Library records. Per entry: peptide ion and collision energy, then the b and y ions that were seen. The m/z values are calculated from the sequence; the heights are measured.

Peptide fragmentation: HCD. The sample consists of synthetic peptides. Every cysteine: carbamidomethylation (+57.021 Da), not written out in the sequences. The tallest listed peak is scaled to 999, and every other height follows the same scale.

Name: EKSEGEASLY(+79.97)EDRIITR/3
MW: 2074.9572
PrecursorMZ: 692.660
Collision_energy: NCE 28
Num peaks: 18
175.119 40 y1
258.145 60 b2
276.167 20 y2
329.722 70 y5++
345.177 40 b3
387.235 50 y6++
474.219 20 b4
502.335 20 y4
573.271 20 y8++
629.813 40 y9++
658.436 10 y5
673.329 150 y10++
708.848 240 y11++
773.369 60 y12++
801.880 420 y13++
866.401 140 y14++
900.906 110 b15++
909.917 999 y15++

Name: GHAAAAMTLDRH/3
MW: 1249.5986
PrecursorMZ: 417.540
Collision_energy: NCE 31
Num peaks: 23
156.077 450 y1
156.593 40 y2++
195.088 559 b2
266.125 250 b3
270.648 120 y4++
312.178 260 y2
321.172 160 y5++
337.162 190 b4
386.692 80 y6++
408.199 470 b5
422.211 150 y7++
427.205 589 y3
457.729 40 y8++
479.236 999 b6
493.248 20 y9++
528.766 30 y10++
540.289 659 y4
610.277 190 b7
641.337 899 y5
711.324 30 b8
772.377 170 y6
843.414 90 y7
914.451 50 y8

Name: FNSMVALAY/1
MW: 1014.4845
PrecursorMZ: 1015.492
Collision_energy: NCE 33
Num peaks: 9
182.081 60 y1
253.118 130 y2
262.119 629 b2
349.151 999 b3
437.239 10 y4
480.191 160 b4
579.260 90 b5
650.297 140 b6
763.381 30 b7